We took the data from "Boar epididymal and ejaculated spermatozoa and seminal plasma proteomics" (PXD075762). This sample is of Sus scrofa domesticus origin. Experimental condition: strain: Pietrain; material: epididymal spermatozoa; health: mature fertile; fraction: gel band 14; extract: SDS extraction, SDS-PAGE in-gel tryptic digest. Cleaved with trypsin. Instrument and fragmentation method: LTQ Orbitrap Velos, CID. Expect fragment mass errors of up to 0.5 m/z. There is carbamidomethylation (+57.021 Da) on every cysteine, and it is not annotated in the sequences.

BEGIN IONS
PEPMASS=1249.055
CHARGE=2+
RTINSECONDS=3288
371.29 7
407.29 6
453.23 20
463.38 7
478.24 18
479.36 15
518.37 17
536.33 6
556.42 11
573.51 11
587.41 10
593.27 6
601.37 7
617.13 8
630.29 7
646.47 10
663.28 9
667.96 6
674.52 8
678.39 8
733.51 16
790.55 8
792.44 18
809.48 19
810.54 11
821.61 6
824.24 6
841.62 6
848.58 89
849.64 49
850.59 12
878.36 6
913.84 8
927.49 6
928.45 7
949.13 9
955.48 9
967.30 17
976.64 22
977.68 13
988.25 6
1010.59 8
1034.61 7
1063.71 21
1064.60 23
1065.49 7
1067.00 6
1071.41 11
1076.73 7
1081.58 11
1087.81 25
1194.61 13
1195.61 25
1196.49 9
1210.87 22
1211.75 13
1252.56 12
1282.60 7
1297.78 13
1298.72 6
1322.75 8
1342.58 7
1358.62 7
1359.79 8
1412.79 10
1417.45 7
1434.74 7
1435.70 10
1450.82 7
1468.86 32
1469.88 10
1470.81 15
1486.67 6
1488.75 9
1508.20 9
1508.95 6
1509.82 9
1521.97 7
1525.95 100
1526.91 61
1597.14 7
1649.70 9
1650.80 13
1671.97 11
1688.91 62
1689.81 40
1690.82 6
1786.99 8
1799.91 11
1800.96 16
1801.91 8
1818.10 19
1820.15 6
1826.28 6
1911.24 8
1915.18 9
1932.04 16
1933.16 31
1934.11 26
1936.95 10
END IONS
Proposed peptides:
  YCEINEYGGNSFSKPCIFPSK, probability 0.90
Explained intensity: 55% | Cleavages seen: 13 of 20 | Protein match: Epididymal sperm-binding protein 1 (ELSPBP1, Q7YR83) | Protein positions: 114-134 | Taxon: Sus scrofa | Observed mass: 2496.095 Da | Residues whose order the peaks leave open: Y1-C2, G9-N10, P15-I17, F18-K21
Assigned peaks: {"b3": 453.23, "y5-H2O": 573.51, "b5-NH3": 663.28, "y6-H2O": 733.51, "b6-NH3": 792.44, "b6": 809.48, "b6 iso1": 810.54, "y7": 848.58, "y7 iso1": 849.64, "b7-NH3": 955.48, "y8": 976.64, "y8 iso1": 977.68, "b17²⁺": 1010.59, "y9": 1063.71, "y19²⁺": 1087.81, "y10": 1210.87, "y10 iso1": 1211.75, "y11": 1297.78, "y11 iso1": 1298.72, "b12": 1434.74, "y13-H2O": 1450.82, "y13": 1468.86, "y13 iso1": 1469.88, "y14": 1525.95, "y14 iso1": 1526.91, "b14": 1649.70, "y15-NH3": 1671.97, "y15": 1688.91, "y15 iso1": 1689.81, "y16-NH3": 1800.96, "y16-NH3 iso1": 1801.91, "y16": 1818.10, "y17": 1932.04}